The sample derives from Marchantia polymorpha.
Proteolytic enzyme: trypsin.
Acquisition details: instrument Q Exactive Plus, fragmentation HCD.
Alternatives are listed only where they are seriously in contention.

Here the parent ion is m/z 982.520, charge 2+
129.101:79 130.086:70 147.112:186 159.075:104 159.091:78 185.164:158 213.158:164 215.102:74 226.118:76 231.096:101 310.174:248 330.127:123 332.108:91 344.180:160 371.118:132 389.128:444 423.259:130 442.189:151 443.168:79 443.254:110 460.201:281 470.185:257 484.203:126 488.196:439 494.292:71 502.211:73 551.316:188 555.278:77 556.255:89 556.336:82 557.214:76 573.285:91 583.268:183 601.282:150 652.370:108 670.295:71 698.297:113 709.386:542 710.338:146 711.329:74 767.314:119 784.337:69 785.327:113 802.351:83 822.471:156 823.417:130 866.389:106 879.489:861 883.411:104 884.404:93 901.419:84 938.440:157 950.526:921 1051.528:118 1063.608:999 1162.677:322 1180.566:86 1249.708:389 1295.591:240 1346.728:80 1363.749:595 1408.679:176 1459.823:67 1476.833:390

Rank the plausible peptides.
GTDDVLNSVIAGLGTGALYK - near certain, 99%

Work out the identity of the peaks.
129.101 y1-18 | 130.086 y1-17 | 147.112 y1 | 159.075 b2 | 185.164 VL-28 internal | 213.158 VL internal | 215.102 DV internal | 310.174 y2 | 330.127 DDV internal | 332.108 TDD internal | 371.118 b4-18 | 389.128 b4 | 423.259 y3 | 460.201 a5 | 470.185 b5-18 | 488.196 b5 | 494.292 y4 | 551.316 y5 | 573.285 a6 | 583.268 b6-18 | 601.282 b6 | 698.297 b7-17 | 709.386 y7 | 784.337 b8-18 | 785.327 b8-17 | 802.351 b8 | 822.471 y8 | 879.489 y9 | 883.411 b9-18 | 901.419 b9 | 950.526 y10 | 1063.608 y11 | 1162.677 y12 | 1249.708 y13 | 1346.728 y14-17 | 1363.749 y14 | 1476.833 y15

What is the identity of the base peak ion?
The ion observed at m/z 1063.608 is y11. It represents the last 11 residues (IAGLGTGALYK), charge 1+.